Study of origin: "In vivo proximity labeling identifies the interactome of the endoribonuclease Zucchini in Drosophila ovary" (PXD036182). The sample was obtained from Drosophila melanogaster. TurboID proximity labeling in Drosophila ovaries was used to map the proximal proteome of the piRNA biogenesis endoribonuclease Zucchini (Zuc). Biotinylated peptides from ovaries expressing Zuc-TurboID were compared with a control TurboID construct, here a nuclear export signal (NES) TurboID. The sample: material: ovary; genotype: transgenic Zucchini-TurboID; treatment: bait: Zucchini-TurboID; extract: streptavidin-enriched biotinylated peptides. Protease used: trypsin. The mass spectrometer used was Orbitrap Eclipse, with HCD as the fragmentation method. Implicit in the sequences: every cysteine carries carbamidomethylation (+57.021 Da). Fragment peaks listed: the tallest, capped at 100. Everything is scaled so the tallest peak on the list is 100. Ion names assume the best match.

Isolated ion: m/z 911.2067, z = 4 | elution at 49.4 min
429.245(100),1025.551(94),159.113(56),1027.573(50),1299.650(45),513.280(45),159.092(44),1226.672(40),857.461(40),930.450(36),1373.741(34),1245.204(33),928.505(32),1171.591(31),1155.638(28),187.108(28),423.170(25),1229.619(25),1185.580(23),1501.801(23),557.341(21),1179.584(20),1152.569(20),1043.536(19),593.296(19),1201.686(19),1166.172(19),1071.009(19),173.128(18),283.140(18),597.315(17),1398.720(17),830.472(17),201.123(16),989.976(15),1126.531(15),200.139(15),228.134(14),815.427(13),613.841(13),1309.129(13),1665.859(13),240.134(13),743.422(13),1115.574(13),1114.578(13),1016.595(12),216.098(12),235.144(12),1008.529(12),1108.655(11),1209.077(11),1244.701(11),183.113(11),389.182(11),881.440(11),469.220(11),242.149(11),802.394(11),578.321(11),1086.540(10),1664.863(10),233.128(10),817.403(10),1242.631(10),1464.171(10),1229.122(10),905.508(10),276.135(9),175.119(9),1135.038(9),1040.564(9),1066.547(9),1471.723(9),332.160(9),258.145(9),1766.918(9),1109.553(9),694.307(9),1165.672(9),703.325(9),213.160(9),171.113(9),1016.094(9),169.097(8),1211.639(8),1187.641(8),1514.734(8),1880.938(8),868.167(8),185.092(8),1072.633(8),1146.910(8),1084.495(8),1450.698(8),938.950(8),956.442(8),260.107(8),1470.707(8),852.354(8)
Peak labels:
ion	m/z
y(4)	429.245
y(5)	557.341
y(6)	743.422
y(7)	857.461
y(9)	1025.551
y(9)^2+	513.280
y(10)	1185.580
y(10)^2+	593.296
y(13)	1470.707
y(15)^2+	881.440
y(16)^2+	938.950
y(18)^2+	1071.009
y(19)^2+	1135.038
y(27)^3+	1066.547
y(28)^3+	1109.553
y(29)^3+	1152.569
b(2)	187.108
b(7)	815.427
b(8)	928.505
b(9)	1027.573
b(10)	1155.638
b(10)^2+	578.321
b(11)	1226.672
b(11)^2+	613.841
b(12)	1373.741
b(13)	1501.801
b(14)	1664.863
b(16)	1880.938
b(18)^2+	1086.540
b(20)^2+	1179.584
b(21)^2+	1229.122
b(22)^2+	1309.129
y(2)-NH3	258.145
y(9)-NH3	1008.529
y(19)-NH3^2+	1126.531
b(2)-H2O	169.097
a(2)	159.113
internal VQ-CO	200.139
internal LV	213.160
internal VQ	228.134
internal VC	260.107
internal FQ	276.135
internal PAN	283.140
internal PANW	469.220
internal PANWK	597.315
Imm-W	159.092
b(21)^2+ iso1	1229.619
y(13) iso1	1471.723
b(14) iso1	1665.859
Peptide call: SVEETLRLVQAFQYTDKYGEVCPANWKPGQK, probability 99%
Mods: only the fixed ones | Molecular formula: C163H249N43O50S | Theoretical neutral mass: 3640.7984 Da | Precursor error: -0.2 ppm | Intensity explained: 61% | Cleavages seen: 21 of 30 | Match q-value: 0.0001 | Order taken from the database: S1-V2, T5-R7, K17-Y18, G19-E20, P23-A24, P28-K31